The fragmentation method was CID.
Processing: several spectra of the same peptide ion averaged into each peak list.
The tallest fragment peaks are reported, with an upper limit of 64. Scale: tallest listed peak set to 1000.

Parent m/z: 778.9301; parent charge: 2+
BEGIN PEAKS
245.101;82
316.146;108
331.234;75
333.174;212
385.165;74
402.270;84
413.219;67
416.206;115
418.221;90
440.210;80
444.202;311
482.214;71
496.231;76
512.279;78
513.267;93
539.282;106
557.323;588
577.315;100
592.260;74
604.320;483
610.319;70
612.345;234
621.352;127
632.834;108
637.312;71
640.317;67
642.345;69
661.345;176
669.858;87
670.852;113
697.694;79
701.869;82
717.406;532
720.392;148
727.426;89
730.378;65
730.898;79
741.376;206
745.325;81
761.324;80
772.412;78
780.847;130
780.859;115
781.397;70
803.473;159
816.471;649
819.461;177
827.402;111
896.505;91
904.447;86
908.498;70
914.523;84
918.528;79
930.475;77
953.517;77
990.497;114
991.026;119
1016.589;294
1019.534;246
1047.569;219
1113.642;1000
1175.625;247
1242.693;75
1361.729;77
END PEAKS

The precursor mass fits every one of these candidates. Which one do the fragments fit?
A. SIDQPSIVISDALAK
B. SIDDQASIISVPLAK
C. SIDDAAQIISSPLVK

Choice A (SIDQPSIVISDALAK).

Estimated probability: 99%
Labelled peaks: y3 331.234 | y4 402.270 | y6 604.320 | y7 717.406 | y8 816.471 | y10 1016.589 | y11 1113.642 | y11(2+) 557.323 | y12(2+) 621.352 | b3 316.146 | b4 444.202 | b7 741.376 | b9 953.517 | y12-H2O(2+) 612.345 | y13-H2O(2+) 669.858 | a4 416.206